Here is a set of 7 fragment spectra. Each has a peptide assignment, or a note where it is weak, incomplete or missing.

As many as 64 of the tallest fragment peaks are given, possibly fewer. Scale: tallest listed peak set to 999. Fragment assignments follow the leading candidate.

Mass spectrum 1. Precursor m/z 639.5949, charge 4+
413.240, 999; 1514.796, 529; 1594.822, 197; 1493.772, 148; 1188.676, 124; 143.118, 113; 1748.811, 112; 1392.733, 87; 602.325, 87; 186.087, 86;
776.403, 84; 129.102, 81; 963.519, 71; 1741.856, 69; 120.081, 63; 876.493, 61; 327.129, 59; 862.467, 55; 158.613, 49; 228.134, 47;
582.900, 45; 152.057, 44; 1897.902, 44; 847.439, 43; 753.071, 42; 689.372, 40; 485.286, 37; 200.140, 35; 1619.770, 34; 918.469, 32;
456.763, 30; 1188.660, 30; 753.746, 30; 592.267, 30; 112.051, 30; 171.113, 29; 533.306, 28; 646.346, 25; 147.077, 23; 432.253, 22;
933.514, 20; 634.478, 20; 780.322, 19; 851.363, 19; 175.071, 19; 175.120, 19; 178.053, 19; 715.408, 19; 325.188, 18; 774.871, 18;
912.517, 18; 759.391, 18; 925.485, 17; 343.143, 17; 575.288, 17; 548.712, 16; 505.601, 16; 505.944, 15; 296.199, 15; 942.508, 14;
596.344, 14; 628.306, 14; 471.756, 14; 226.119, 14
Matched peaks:
175.120	y1 +R
432.253	y4 +SGI
533.306	y5 +T
876.493	y8 +PFV
963.519	y9 +S
1188.676	y11 +PK
1514.796	y14 +PND
505.601	y14³⁺
753.071	y21³⁺
186.087	b2 +AN
942.508	b9
471.756	b9²⁺
925.485	b9-NH3
327.129	internal PND
120.081	imm(F)
First choice: ANITVNKNSVPNDPKSPFVTSGIR (90%)
Molecular formula: C111H183N33O36; Intensity explained: 28%; Protein: Serine hydroxymethyltransferase (glyA, Q8XA55); Measured neutral mass: 2554.350 Da; Stretches of unproven order: A1-N2, T4-S9, P11-D13, P14-K15, P17-V19, S21-I23

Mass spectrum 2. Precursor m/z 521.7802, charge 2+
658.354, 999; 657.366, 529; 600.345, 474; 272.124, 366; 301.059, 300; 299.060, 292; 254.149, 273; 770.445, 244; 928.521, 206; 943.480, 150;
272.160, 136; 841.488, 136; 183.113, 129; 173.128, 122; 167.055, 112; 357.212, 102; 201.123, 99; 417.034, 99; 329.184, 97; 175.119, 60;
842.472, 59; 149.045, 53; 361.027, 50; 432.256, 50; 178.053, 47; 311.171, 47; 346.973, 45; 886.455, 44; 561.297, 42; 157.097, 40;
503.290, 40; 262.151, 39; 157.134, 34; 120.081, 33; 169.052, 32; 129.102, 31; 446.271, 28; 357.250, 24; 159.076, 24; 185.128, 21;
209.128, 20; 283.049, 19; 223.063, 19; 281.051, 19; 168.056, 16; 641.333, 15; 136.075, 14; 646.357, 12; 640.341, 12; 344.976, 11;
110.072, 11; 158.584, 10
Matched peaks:
175.119	y1 +R
262.151	y2 +S
432.256	y4 +GL
561.297	y5 +E
658.354	y6 +P
886.455	y8 +DL
943.480	y9 +G
157.097	b2 +VG
272.124	b3 +D
640.341	y6-H2O
129.102	a2
First choice: VGDLPEGLSR (99%)
Molecular formula: C44H75N13O16; Intensity explained: 31%; Protein: 1-deoxyxylulose-5-phosphate synthase YajO (yajO, P77735); Measured neutral mass: 1041.546 Da; Stretches of unproven order: G7-L8

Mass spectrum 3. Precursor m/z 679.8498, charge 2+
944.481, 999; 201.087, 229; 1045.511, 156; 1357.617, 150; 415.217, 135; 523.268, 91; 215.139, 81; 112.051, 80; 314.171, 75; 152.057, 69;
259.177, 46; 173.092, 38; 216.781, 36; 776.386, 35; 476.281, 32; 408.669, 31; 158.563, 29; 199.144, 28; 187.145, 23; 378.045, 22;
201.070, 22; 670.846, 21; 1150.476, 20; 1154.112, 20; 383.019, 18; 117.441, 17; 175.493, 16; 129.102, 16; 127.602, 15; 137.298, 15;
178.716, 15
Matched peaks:
476.281	y4
776.386	y7 +NAD
944.481	y9 +PA
1045.511	y10 +T
523.268	y10²⁺
201.087	b2 +AE
314.171	b3 +I
415.217	b4 +T
173.092	a2
670.846	parent-H2O²⁺
187.145	internal IT-CO
215.139	internal IT
First choice: AEITPANADTVTR (90%)
Molecular formula: C56H95N17O22; Intensity explained: 74%; Protein: 2,3,4,5-tetrahydropyridine-2,6-dicarboxylate N-succinyltransferase (dapD, Q8X8Y7); Measured neutral mass: 1357.685 Da; Stretches of unproven order: A1-E2, P5-A6, N7-D9, T10-R13

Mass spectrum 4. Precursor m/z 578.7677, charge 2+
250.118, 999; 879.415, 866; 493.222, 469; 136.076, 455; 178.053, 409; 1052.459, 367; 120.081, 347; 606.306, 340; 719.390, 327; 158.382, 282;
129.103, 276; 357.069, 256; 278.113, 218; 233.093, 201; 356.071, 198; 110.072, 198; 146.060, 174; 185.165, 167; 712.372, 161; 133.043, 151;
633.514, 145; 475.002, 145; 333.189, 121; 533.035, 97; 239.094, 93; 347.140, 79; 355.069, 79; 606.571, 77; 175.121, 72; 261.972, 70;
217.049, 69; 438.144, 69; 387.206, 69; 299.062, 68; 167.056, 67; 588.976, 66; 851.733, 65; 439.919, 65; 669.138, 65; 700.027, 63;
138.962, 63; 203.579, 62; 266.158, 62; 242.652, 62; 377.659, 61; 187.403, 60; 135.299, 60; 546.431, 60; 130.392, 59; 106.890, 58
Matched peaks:
333.189	y2 +WK
493.222	y3 +C(+57.02)
606.306	y4 +I
719.390	y5 +L
879.415	y6 +C(+57.02)
278.113	b2 +NY
438.144	b3 +C(+57.02)
129.103	y1-H2O
250.118	a2
387.206	internal C(+57.02)LI
133.043	imm(C(cam))
136.076	imm(Y)
First choice: NYC(+57.02)LIC(+57.02)WK (99%)
Molecular formula: C52H77N13O13S2; Intensity explained: 48%; Protein: Tyrosine--tRNA ligase (tyrS, P0AGK0); Measured neutral mass: 1155.521 Da; Stretches of unproven order: N1-Y2, W7-K8

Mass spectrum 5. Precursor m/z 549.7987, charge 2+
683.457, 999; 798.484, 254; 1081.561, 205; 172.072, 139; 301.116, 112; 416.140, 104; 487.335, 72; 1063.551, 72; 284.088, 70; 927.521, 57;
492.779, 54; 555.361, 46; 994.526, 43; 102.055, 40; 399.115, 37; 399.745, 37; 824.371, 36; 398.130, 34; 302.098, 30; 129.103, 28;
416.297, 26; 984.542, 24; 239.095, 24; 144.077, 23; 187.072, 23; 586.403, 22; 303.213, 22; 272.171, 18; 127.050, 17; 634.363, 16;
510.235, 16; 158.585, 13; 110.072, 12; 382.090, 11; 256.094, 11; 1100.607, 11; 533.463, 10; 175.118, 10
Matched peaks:
303.213	y2 +RK
416.297	y3 +I
487.335	y4 +A
586.403	y5 +V
683.457	y6 +P
798.484	y7 +D
399.745	y7²⁺
927.521	y8 +E
984.542	y9 +G
492.779	y9²⁺
172.072	b2 +NG
301.116	b3 +E
416.140	b4 +D
129.103	y1-H2O
284.088	b3-NH3
398.130	b4-H2O
399.115	b4-NH3
144.077	a2
187.072	internal GE
302.098	internal GED
102.055	imm(E)
First choice: NGEDPVAIRK (99%)
Molecular formula: C46H79N15O16; Intensity explained: 79%; Protein: Succinate dehydrogenase flavoprotein subunit (sdhA, P0AC43); Measured neutral mass: 1097.583 Da; Stretches of unproven order: R9-K10

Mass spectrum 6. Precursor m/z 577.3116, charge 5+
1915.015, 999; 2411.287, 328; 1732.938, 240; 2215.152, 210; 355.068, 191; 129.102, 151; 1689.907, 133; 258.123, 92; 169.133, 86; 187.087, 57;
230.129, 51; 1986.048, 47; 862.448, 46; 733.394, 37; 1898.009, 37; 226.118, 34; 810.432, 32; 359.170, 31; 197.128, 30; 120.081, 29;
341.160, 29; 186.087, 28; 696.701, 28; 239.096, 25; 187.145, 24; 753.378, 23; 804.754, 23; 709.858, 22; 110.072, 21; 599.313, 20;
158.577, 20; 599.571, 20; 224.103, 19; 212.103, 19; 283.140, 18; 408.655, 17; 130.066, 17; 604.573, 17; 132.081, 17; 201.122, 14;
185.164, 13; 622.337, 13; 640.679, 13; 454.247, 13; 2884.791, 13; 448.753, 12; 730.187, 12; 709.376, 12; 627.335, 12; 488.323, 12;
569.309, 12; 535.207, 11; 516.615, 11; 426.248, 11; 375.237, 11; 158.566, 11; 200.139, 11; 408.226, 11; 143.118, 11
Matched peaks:
448.753	y7²⁺
516.615	y13³⁺
1689.907	y15 +AA
1915.015	y17 +PQ
1986.048	y18 +A
2215.152	y21 +GAT
2411.287	y23 +PV
258.123	b2 +AW
359.170	b3 +T
569.309	b5 +IP
1898.009	y17-NH3
341.160	b3-H2O
454.247	b4-H2O
230.129	a2
169.133	internal PV-CO
197.128	internal PV
226.118	internal PQ
110.072	imm(H)
120.081	imm(F)
First choice: AWTIPVGATAPQAAGKIHTDFEKGFIR (90%)
Molecular formula: C133H204N36O36; Intensity explained: 63%; Protein: Ribosome-binding ATPase YchF (ychF, P0ABU3); Measured neutral mass: 2881.522 Da; Stretches of unproven order: A1-W2, G7-T9, P11-Q12, G15-D20, F21-R27

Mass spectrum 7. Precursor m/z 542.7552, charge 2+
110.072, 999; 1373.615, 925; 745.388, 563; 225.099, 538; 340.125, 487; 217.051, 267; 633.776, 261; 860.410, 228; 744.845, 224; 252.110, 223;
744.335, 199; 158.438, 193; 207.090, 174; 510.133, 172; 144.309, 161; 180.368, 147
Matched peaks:
745.388	y7
860.410	y8 +D
225.099	b2 +SH
340.125	b3 +D
207.090	b2-H2O
110.072	imm(H)
First choice: SHDPLGSDTR (60%) / other (40%)
Measured neutral mass: 1083.496 Da

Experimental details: The sample was sourced from Escherichia coli. Minicells purified and lysed; anti-GFP pull-down of MS2-GFP-bound mRNA-protein complexes; on-bead trypsin digestion, C18 stage tips; nano-UPLC (Easy-nLC1000) 240-min gradient on Q Exactive Plus, HCD; MaxQuant/Perseus analysis. The protease here was trypsin. Instrument for these spectra: Q Exactive Plus. The software merged each recognised isotope cluster into one peak at charge 1.